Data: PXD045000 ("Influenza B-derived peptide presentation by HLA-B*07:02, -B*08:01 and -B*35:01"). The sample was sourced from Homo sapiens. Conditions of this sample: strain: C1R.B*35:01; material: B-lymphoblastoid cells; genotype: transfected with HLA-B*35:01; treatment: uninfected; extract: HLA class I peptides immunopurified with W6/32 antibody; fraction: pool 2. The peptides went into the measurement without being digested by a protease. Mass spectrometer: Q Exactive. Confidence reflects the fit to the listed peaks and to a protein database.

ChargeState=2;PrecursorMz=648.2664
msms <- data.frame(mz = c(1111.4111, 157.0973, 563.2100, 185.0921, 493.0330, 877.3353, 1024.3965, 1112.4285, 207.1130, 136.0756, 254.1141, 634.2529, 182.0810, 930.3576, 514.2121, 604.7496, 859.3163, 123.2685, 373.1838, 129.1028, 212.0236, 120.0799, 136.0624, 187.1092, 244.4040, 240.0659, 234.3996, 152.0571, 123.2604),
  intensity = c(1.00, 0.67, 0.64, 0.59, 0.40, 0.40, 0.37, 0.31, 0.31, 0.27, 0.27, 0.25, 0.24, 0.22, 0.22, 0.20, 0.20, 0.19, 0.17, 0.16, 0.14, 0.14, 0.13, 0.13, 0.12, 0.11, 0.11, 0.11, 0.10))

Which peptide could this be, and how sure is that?
SPSFENAHDEY
Reliability: confident
Close rivals: none in contention

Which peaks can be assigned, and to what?
1111.4111 = y9, 157.0973 = a2, 563.2100 = y4, 185.0921 = b2, 877.3353 = y7, 1024.3965 = y8, 136.0756 = immonium Y, 254.1141 = b3-H2O, 634.2529 = y5, 182.0810 = y1, 604.7496 = y10²⁺, 859.3163 = y7-H2O, 120.0799 = immonium F

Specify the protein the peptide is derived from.
Interferon-induced helicase C domain-containing protein 1 (IFIH1, Q9BYX4), residues 104 to 114.